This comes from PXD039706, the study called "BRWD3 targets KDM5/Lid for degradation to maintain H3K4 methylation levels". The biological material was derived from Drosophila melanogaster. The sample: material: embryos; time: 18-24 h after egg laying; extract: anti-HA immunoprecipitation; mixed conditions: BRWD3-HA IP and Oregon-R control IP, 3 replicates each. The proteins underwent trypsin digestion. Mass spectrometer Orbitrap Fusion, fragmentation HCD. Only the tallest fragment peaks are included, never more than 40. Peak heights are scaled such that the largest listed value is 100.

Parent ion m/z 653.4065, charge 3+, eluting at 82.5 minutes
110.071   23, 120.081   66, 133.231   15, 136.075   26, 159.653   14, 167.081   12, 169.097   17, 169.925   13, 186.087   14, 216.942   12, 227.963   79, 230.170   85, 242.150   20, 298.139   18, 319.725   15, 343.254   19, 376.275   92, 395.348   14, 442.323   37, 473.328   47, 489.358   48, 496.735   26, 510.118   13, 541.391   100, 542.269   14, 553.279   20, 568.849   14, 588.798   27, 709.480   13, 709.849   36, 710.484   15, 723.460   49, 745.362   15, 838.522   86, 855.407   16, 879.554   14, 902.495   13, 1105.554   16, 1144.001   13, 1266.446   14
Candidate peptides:
#1 [+229.1629]-VIVPAELQGVAYIK[+229.1629] [almost certain]
Mods: a TMT 6/10/11-plex tag on the N-terminus and a TMT 6/10/11-plex tag on K14
Precursor mass error: -2.1 ppm
Cleavages seen: 8 of 13
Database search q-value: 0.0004
Source protein: Mediator of RNA polymerase II transcription subunit 17 (MED17, Q9VEC1)
Residues: 244-257
Neutral mass: 1957.198 Da
Stretches of unproven order: V1-I2, P4-A5, L7-Q8, G9-V10, A11-Y12
Fragment assignments:
* 136.075 = immonium Y
* 230.170 = cleaved tag
* 298.139 = internal PAE
* 376.275 = y1
* 442.323 = b2
* 489.358 = y2
* 541.391 = b3
* 709.480 = b5
* 723.460 = y4
* 838.522 = b6
* 879.554 = y6